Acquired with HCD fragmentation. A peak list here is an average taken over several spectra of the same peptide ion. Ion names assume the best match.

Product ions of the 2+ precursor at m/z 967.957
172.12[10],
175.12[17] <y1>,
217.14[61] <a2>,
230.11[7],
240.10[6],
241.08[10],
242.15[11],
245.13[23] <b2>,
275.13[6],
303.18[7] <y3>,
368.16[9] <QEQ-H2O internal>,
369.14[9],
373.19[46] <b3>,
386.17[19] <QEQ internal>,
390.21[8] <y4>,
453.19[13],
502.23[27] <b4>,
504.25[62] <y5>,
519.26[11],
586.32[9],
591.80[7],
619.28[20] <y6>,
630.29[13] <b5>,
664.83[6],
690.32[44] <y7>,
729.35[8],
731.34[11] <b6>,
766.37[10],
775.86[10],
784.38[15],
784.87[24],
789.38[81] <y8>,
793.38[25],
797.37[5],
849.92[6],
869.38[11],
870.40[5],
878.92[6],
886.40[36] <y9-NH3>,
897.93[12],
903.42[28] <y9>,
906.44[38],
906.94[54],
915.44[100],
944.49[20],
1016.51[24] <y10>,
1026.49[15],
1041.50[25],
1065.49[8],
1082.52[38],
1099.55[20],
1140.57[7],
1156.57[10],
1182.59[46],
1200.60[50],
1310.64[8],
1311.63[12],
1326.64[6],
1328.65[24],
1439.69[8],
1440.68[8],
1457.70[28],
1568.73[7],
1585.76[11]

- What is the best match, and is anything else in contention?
  MIQEQTM[Carbamidomethyl]LNVADNSGAR (prob. 0.99)

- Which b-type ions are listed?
  b2, b3, b4, b5 and b6.

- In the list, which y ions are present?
  y1, y3, y4, y5, y6, y7, y8, y9 and y10.

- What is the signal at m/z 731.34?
  The annotation at m/z 731.34 is b6, which stands for the first 6 residues (MIQEQT), charge 1+.

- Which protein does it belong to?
  Large ribosomal subunit protein uL14 (rplN, P0ADY3), residues 1 to 17.